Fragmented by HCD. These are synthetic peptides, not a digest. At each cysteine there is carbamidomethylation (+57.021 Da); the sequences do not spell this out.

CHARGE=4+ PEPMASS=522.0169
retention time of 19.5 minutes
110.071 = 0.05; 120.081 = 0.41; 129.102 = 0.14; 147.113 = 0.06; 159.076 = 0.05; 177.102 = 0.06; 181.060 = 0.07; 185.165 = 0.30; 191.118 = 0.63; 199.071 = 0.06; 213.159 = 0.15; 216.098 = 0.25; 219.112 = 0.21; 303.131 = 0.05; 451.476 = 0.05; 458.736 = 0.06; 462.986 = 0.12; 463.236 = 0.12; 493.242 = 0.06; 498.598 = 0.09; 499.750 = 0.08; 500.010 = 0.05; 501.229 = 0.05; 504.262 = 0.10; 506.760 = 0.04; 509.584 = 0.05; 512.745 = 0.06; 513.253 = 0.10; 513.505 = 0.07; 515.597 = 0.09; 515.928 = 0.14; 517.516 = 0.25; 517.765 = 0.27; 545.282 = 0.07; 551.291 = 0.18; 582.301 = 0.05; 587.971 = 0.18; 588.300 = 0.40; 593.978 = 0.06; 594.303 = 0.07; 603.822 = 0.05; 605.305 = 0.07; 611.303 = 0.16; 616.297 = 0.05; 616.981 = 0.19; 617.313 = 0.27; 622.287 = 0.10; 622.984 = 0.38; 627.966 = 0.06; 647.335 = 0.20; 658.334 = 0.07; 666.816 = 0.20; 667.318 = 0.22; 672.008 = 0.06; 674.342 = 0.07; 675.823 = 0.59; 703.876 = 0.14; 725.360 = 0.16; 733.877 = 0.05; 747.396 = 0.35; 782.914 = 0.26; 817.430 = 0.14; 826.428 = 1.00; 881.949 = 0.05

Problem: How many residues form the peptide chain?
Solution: The peptide is 19 residues long.

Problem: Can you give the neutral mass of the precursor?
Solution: 2084.038 Da [(m/z − 1.00728) × 4].

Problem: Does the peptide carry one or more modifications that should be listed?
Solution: The answer is no.

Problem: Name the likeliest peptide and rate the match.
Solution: AFSQSASLSTHQRIHTGEK
Conf.: 99%

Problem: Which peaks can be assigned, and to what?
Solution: 110.071 [immonium H], 120.081 [immonium F], 129.102 [y1-H2O], 147.113 [y1], 159.076 [internal-SA], 191.118 [a2], 216.098 [internal-SQ], 219.112 [b2], 303.131 [internal-SQS], 498.598 [y13 3+], 504.262 [y18 4+], 517.516 [parent-H2O 4+], 517.765 [parent-NH3 4+], 593.978 [y16 3+], 603.822 [y10 2+], 622.984 [y17 3+], 647.335 [y11 2+], 672.008 [y18 3+], 703.876 [y12 2+], 747.396 [y13 2+], 782.914 [y14 2+], 817.430 [y15-H2O 2+], 826.428 [b15 2+], 881.949 [y16-NH3 2+]